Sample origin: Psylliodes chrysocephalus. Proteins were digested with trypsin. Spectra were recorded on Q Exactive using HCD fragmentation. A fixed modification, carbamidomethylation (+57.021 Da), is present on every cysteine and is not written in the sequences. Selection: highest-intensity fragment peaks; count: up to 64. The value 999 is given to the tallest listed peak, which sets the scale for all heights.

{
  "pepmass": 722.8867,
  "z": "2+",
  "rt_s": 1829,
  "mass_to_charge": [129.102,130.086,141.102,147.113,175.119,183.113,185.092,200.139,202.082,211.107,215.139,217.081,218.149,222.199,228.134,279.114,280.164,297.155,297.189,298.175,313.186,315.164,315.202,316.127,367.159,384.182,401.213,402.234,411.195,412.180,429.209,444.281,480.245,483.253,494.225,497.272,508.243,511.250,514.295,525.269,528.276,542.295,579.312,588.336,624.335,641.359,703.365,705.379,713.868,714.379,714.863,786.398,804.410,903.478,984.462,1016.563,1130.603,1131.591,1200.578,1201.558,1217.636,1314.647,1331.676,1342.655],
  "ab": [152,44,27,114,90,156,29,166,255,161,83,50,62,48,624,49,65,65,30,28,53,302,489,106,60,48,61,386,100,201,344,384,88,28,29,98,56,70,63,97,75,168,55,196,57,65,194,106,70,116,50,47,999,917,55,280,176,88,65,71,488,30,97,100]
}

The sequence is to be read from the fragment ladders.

The 2+ precursor ion, m/z 722.8867, has neutral mass 1443.759 Da.

y fragments, read from the C-terminus, starting with one water and one proton (19.018):
y1 147.113: +128.095 = K
y2 218.149: +71.036 = A
y3 315.202: +97.053 = P
y4 402.234: +87.032 = S
y6 588.336: +186.102 = possibly S + V (order not shown)
y7 703.365: +115.029 = D
y8 804.410: +101.045 = T
y9 903.478: +99.068 = V
y10 1016.563: +113.085 = L/I
y11 1130.603: +114.040 = N
y12 1217.636: +87.033 = S
y13 1331.676: +114.040 = N
Between the last y ion and the whole peptide (MH+): 113.09 = L/I

Reading the b ions from the N-terminus, with a proton (1.007) as the start:
b2 228.134: +227.127 = possibly A + R, or L/I + N, or Q + V (order not shown)
b3 315.164: +87.030 = S
b4 429.209: +114.045 = N
b5 542.295: +113.086 = L/I
b6 641.359: +99.064 = V

Sequence with mass gaps: LNSNLVTD[gap 186.102]SPAK. L is written for L/I.

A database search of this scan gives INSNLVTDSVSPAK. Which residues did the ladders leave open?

186.102 Da is SV, whose residues add up to 186.100.
Whole peptide: calculated 1443.757 Da, measured 1443.759.

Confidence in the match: 0.99
Explained peaks: y1-H2O = 129.102 | y1-NH3 = 130.086 | y1 = 147.113 | int SP = 185.092 | a2 = 200.139 | int NS = 202.082 | b2-NH3 = 211.107 | int TD = 217.081 | y2 = 218.149 | b2 = 228.134 | b3-H2O = 297.155 | y3-NH3 = 298.175 | b3 = 315.164 | y3 = 315.202 | int NSN = 316.127 | a4 = 401.213 | y4 = 402.234 | b4-H2O = 411.195 | b4-NH3 = 412.180 | b4 = 429.209 | a5 = 514.295 | b5-NH3 = 525.269 | b5 = 542.295 | y6 = 588.336 | b6-NH3 = 624.335 | b6 = 641.359 | y7 = 703.365 | prec-NH3++ = 714.379 | y8-H2O = 786.398 | y8 = 804.410 | y9 = 903.478 | y10 = 1016.563 | y11 = 1130.603 | y12 = 1217.636 | y13-NH3 = 1314.647 | y13 = 1331.676